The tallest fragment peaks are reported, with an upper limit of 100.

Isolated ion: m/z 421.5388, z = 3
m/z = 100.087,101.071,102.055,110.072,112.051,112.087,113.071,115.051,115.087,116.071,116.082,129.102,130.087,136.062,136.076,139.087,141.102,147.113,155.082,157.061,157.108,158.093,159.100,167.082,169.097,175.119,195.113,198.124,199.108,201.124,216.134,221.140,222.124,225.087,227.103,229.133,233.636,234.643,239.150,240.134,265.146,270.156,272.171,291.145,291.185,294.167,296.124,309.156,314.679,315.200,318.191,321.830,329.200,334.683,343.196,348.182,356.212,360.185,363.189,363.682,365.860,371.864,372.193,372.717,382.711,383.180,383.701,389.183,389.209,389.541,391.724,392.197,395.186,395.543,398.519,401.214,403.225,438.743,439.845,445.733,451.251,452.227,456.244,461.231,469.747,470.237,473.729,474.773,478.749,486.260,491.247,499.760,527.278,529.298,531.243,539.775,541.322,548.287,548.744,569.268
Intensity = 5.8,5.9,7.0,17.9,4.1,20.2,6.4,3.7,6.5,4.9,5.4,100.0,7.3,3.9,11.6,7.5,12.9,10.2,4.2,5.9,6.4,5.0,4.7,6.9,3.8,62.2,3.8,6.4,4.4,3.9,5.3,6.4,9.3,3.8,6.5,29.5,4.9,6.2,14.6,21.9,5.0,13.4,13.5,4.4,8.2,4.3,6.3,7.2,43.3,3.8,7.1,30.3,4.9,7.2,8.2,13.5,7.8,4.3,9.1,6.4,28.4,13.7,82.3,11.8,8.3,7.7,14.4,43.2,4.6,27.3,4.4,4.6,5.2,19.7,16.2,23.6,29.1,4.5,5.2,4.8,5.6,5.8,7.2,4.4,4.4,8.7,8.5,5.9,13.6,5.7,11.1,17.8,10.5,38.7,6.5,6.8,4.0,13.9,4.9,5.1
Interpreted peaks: 175.12 is y_1 +R | 272.17 is y_2 +P | 401.21 is y_3 +E | 529.30 is y_4 +K | 265.15 is y_4 2+ | 343.20 is y_5 2+ +R | 391.72 is y_6 2+ +P | 548.29 is y_9 2+ +QQG | 365.86 is y_9 3+ | 157.11 is y_1-H2O | 158.09 is y_1-NH3 | 334.68 is y_5-NH3 2+ | 539.78 is y_9-NH3 2+ | 383.18 is b_4-H3PO4 | 382.71 is b_7-H3PO4 2+ | 101.07 is immonium Q | 102.06 is immonium E | 112.09 is immonium R-NH3
Candidates:
1) S[Phospho]QQGPRKEPR - very strong, 99%
Modifications: phosphorylation on S1
Elemental formula: C48H84N19O19P
Precursor error: +1.4 ppm
Matched intensity: 22%
Protein: Eukaryotic translation initiation factor 4 gamma 1 (EIF4G1, Q04637)
Position in protein: 704-713
Protein's organism: Homo sapiens

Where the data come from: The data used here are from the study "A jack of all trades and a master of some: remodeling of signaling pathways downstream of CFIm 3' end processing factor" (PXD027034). The sample comes from Homo sapiens. Recorded for this sample: material: cultured cells (cell line). The data come from Q Exactive HF.